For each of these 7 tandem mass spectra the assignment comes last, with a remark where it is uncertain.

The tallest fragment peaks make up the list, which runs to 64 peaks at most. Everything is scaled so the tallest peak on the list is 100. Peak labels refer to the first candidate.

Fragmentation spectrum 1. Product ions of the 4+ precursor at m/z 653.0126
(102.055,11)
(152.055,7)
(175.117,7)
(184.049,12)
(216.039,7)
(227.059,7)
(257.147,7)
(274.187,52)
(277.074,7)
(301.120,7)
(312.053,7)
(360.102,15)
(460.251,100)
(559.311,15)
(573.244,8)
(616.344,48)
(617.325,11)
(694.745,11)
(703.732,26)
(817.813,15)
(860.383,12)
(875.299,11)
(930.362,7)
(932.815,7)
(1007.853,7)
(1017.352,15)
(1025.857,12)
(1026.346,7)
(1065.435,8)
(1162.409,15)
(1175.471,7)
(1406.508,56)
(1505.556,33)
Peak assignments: 175.117 -> y1 +R, 274.187 -> y2 +V, 460.251 -> y4 +GE, 559.311 -> y5 +V, 616.344 -> y6 +G, 1162.409 -> b9, 703.732 -> b11^2+ +ED, 1505.556 -> b12 +V, 875.299 -> b14^2+ +ED, 932.815 -> b15^2+ +D, 1025.857 -> b17^2+ +EG, 694.745 -> b11-H2O^2+, 1017.352 -> b17-NH3^2+, 360.102 -> int DED, 102.055 -> imm. E
Proposed peptide: SKRDDDSY[+79.9663]DEDVEDDEGVGEVR
Match confidence: 40%
Other possibilities: SKRDDDS[+79.9663]YDEDVEDDEGVGEVR, 30%; S[+79.9663]KRDDDSYDEDVEDDEGVGEVR, 20%
Organism: Escherichia coli

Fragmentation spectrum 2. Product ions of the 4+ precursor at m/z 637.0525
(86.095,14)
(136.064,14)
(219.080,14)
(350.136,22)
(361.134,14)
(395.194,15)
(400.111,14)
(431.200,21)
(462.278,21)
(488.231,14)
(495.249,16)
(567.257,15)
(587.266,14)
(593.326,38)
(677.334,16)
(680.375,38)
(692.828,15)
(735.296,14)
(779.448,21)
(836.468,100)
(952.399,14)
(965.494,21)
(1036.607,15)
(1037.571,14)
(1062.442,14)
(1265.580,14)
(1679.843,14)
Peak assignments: 680.375 -> y6, 779.448 -> y7 +V, 836.468 -> y8 +G, 965.494 -> y9 +E, 431.200 -> b4, 86.095 -> imm. L/I
Proposed peptide: NSQTGNWQAYDMIAEGVSMITTK
Match confidence: 60%
Other possibilities: n/a

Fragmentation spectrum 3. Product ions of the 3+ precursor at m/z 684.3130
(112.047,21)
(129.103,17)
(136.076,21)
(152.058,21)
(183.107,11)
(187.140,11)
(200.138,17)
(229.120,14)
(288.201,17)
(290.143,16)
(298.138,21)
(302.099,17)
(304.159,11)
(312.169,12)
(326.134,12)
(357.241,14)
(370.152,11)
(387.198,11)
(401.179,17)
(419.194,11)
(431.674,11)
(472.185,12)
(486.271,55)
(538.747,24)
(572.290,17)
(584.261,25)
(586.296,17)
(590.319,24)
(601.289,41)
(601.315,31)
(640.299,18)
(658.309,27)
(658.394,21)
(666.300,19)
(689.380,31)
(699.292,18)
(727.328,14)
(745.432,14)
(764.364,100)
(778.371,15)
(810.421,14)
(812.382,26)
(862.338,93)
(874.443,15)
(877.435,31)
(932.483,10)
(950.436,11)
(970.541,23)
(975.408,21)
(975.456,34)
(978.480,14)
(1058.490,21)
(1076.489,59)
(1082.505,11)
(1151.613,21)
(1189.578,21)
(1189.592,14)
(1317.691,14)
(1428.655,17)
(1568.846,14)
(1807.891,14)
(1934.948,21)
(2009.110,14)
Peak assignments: 304.159 -> y2 +ER, 862.338 -> y6, 431.674 -> y6^2+, 975.408 -> y7 +L, 658.309 -> b6, 812.382 -> b8 +PG, 975.456 -> b9 +Y, 1076.489 -> b10 +T, 538.747 -> b10^2+, 1189.578 -> b11 +L, 486.271 -> y4-H3PO4, 601.289 -> y5-H3PO4, 764.364 -> y6-H3PO4, 877.435 -> y7-H3PO4, 978.480 -> y8-H3PO4, 640.299 -> b6-H2O, 1058.490 -> b10-H2O, 586.296 -> b11-H2O^2+, 229.120 -> int DL, 302.099 -> int DGE, 419.194 -> int PGYT, 136.076 -> imm. Y
Proposed peptide: LKDGEDPGYTLYDLS[+79.9663]ER
Match confidence: 90%
Other possibilities: n/a
Molecular formula: C86H132N21O35P | Organism: Escherichia coli

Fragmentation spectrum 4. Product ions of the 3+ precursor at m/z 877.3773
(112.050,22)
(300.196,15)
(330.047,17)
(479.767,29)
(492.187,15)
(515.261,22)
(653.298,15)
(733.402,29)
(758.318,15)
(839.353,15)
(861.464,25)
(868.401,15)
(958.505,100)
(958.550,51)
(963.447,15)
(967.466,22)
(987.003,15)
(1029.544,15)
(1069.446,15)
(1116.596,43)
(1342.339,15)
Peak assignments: 733.402 -> y6, 861.464 -> y7 +Q, 958.505 -> y8 +P, 479.767 -> y8^2+, 1029.544 -> y9 +A, 1116.596 -> y10 +S, 492.187 -> b5-H3PO4, 1069.446 -> b10-H3PO4
Proposed peptide: S[+79.9663]FGAM[+15.9949]QTFNSSEMSAPQMQSVLR
Match confidence: 60%
Other possibilities: SFGAM[+15.9949]QTFNS[+79.9663]SEMSAPQMQSVLR, 10%; SFGAM[+15.9949]QT[+79.9663]FNSSEMSAPQMQSVLR, 5%; SFGAM[+15.9949]QTFNSS[+79.9663]EMSAPQMQSVLR, 5%
Organism: Escherichia coli

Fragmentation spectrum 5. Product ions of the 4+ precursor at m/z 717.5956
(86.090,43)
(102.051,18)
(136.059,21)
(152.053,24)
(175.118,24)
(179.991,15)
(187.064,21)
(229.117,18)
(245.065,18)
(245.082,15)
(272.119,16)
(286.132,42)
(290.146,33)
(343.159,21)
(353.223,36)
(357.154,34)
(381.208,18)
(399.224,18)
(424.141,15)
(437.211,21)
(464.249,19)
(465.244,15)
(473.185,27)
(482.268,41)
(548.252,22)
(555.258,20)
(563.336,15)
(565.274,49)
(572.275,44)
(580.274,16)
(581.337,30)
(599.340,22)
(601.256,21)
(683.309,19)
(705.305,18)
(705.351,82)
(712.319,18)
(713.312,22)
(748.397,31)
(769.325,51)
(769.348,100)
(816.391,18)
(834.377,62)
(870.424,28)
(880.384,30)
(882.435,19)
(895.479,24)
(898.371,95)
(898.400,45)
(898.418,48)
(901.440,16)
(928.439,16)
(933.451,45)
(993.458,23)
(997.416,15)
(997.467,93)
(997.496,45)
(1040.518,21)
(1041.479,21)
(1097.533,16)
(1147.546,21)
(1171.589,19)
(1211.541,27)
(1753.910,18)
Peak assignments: 175.118 -> y1 +R, 290.146 -> y2 +D, 437.211 -> y3 +F, 565.274 -> y4 +Q, 712.319 -> y5 +M[+15.9949], 769.325 -> y6 +G, 898.371 -> y7 +E, 1211.541 -> y10 +DVV, 399.224 -> b4, 599.340 -> b6 +TV, 1171.589 -> b12, 548.252 -> y4-NH3, 834.377 -> y7-CH4SO, 1147.546 -> y10-CH4SO, 381.208 -> b4-H2O, 482.268 -> b5-H2O, 581.337 -> b6-H2O, 882.435 -> b9-H2O, 473.185 -> int DELD
Proposed peptide: EGVITVEDGTGLQDELDVVEGM[+15.9949]QFDR
Match confidence: 90%
Other possibilities: n/a
Molecular formula: C120H191N31O48S | Organism: Escherichia coli

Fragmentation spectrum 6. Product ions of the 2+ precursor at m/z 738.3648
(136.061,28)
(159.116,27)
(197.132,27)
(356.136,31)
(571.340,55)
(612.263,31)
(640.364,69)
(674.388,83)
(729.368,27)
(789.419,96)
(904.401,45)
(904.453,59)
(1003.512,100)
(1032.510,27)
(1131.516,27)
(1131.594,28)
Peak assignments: 674.388 -> y6, 789.419 -> y7 +D, 904.453 -> y8 +D, 1003.512 -> y9 +V, 729.368 -> parent-H2O^2+
Proposed peptide: SVGTQVDDGTLEVR
Match confidence: 90%
Other possibilities: n/a
Molecular formula: C60H102N18O25 | Organism: Escherichia coli

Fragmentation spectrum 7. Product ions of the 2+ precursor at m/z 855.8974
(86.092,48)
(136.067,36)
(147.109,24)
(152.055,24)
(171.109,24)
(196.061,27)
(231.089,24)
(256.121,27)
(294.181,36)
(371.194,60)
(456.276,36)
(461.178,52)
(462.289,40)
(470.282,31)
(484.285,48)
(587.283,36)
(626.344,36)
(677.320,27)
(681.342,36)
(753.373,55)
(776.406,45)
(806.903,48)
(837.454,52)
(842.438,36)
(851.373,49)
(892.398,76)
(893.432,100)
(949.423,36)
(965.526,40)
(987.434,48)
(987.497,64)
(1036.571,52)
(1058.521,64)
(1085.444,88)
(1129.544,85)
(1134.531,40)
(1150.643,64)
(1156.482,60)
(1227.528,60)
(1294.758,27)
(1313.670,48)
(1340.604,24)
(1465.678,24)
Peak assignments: 294.181 -> y2 +FK, 1085.444 -> y9, 1156.482 -> y10 +A, 1227.528 -> y11 +A, 1340.604 -> y12 +I, 371.194 -> b4, 484.285 -> b5 +I, 626.344 -> b7 +AA, 753.373 -> y7-H3PO4, 1058.521 -> y10-H3PO4, 1129.544 -> y11-H3PO4, 1313.670 -> y13-H3PO4, 842.438 -> b9-H2O, 806.903 -> parent-H3PO4^2+
Proposed peptide: VAEAIAASFGS[+79.9663]FADFK
Match confidence: 85%
Other possibilities: n/a
Molecular formula: C76H112N17O26P | Organism: Escherichia coli

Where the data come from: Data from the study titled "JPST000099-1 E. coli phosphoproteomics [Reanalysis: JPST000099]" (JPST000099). Species sampled: Escherichia coli. Proteins were digested with trypsin. These spectra were measured on TripleTOF 5600.